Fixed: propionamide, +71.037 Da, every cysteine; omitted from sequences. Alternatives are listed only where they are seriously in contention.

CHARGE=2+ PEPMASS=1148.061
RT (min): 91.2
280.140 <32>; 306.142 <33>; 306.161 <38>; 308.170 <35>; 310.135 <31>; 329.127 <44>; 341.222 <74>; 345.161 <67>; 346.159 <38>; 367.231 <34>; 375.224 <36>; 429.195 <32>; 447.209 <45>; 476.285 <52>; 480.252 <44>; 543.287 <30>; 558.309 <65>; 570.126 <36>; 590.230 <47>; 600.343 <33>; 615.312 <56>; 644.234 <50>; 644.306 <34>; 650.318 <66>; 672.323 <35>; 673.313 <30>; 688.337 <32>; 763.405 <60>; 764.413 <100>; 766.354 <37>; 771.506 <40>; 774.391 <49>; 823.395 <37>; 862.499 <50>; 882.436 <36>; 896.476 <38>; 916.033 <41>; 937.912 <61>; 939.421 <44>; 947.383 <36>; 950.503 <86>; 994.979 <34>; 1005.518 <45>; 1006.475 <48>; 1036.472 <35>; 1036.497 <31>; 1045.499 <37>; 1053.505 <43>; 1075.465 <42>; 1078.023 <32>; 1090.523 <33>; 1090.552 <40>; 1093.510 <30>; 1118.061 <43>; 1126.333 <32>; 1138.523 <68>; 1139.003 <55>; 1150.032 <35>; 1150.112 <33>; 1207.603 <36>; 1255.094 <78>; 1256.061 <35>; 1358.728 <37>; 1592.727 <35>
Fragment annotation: 862.50 y7 | 280.14 b3 +AAH | 774.39 b7
Peptide: AAHVFFTDSCPDALFNELVK (60%); anything else (40%)

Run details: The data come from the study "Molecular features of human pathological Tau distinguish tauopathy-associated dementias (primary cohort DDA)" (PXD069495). Origin (species): Homo sapiens. Sample details: material: cerebral cortex; clinical group: chronic traumatic encephalopathy; extract: sarkosyl-insoluble fraction. Proteins were digested with trypsin. Data were collected on timsTOF Pro.